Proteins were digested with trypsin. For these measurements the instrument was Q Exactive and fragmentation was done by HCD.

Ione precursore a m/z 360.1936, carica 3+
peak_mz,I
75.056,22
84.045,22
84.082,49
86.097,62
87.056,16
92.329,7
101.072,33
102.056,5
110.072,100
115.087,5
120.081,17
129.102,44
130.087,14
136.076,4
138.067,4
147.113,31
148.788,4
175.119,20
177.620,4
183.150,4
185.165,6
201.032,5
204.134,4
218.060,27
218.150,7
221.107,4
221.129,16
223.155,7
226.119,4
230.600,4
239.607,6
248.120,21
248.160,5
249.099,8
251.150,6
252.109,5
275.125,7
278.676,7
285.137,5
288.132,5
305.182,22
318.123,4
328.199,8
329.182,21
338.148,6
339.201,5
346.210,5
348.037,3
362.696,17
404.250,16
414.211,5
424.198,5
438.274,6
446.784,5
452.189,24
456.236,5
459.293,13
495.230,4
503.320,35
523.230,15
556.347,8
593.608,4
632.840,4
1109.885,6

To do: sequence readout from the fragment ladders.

Precursor: m/z 360.1936; charge: 3+; neutral mass: 1077.559 Da.

Reading from the C-terminal end, the y series starts at water plus a proton (19.018):
y1 147.113: +128.095 = K
y2 218.150: +71.037 = A
y3 346.210: +128.060 = Q
y4 459.293: +113.083 = L/I
y5 556.347: +97.054 = P
Taking the last y ion from MH+ leaves 522.22 = an unread stretch

b series, reading in from the N-terminus, initial value a proton (1.007):
b? 338.148: +337.141 = an unread stretch
b? 452.189: +114.041 = N
b? 523.230: +71.041 = A

Reading, N- to C-terminus: (337.141 Da)NAPLQAK (unresolved stretches are given as masses). L stands for leucine or isoleucine, which have the same mass.

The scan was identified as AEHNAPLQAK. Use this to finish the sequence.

The gap of 337.141 is AEH, calculated 337.139.
Total: 1077.557 Da calculated, 1077.559 Da from the precursor.

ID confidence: 0.99
Peak annotations: 84.045 -> imm. E-H2O; 84.082 -> imm. K-NH3; 86.097 -> imm. L/I; 87.056 -> imm. N; 101.072 -> imm. Q; 102.056 -> imm. E; 110.072 -> imm. H; 129.102 -> y1-H2O; 130.087 -> y1-NH3; 147.113 -> y1; 218.150 -> y2; 278.676 -> y5(2+); 328.199 -> y3-H2O; 329.182 -> y3-NH3; 338.148 -> b3; 346.210 -> y3; 424.198 -> a4; 452.189 -> b4; 459.293 -> y4; 495.230 -> a5; 523.230 -> b5; 556.347 -> y5